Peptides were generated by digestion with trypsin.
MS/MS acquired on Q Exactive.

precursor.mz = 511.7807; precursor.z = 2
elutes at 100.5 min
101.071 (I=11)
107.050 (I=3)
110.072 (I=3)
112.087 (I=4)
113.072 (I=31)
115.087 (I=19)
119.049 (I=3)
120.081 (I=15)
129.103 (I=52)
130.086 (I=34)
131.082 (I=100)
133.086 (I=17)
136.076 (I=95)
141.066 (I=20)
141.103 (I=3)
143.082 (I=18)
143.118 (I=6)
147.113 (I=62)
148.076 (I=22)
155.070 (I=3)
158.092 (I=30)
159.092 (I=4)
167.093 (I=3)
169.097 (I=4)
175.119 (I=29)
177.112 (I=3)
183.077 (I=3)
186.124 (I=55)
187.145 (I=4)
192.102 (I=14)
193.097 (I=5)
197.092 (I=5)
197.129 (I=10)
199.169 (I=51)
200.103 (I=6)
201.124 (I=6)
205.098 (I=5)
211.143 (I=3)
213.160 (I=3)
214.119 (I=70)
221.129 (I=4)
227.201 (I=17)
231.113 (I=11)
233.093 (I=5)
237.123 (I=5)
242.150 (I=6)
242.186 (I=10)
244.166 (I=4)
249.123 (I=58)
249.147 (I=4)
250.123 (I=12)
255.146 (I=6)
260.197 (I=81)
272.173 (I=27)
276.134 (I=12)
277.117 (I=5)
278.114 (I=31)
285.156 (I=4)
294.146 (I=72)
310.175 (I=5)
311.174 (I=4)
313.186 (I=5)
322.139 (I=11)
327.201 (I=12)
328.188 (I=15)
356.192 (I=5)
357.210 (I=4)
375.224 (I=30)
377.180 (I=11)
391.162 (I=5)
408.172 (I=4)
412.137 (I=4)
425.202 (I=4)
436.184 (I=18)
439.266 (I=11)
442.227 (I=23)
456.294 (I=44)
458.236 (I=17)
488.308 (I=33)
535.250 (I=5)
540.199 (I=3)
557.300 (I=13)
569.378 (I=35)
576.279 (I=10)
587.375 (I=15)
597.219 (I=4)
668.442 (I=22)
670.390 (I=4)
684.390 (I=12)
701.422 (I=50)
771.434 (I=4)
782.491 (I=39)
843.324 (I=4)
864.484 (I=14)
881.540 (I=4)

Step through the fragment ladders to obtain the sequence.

In neutral form, the 2+ precursor at m/z 511.7807 has a mass of 1021.547 Da.

y series (read from the C-terminus; start 19.018, water plus a proton):
y1 147.113: +128.095 = K
y2 260.197: +113.084 = L/I
y3 375.224: +115.027 = D
y4 488.308: +113.084 = L/I
y5 587.375: +99.067 = V
y6 701.422: +114.047 = N
y7 864.484: +163.062 = Y
Remaining mass between the last y ion and MH+: 158.07 = T with the terminal +57.02

From the N-terminus, the b series, with one proton (1.007) as its origin:
b? 322.139: +321.132 = a gap that this step does not resolve
b? 436.184: +114.045 = N
b? 535.250: +99.066 = V

The matched peptide is (+57.02)-TYNVLDLK, calculated mass 1021.544 Da. These steps cannot tell L from I.

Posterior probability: 85%
Interpreted peaks: 147.113 is y_1 +K, 260.197 is y_2 +L, 375.224 is y_3 +D, 488.308 is y_4 +L, 587.375 is y_5 +V, 701.422 is y_6 +N, 864.484 is y_7 +Y, 322.139 is b_2 +(+57.02)-TY, 436.184 is b_3 +N, 535.250 is b_4 +V, 129.103 is y_1-H2O, 130.086 is y_1-NH3, 242.186 is y_2-H2O, 357.210 is y_3-H2O, 684.390 is y_6-NH3, 131.082 is a_1, 294.146 is a_2, 327.201 is int. NVL, 328.188 is int. VLD, 377.180 is int. YNV, 442.227 is int. NVLD, 136.076 is imm. Y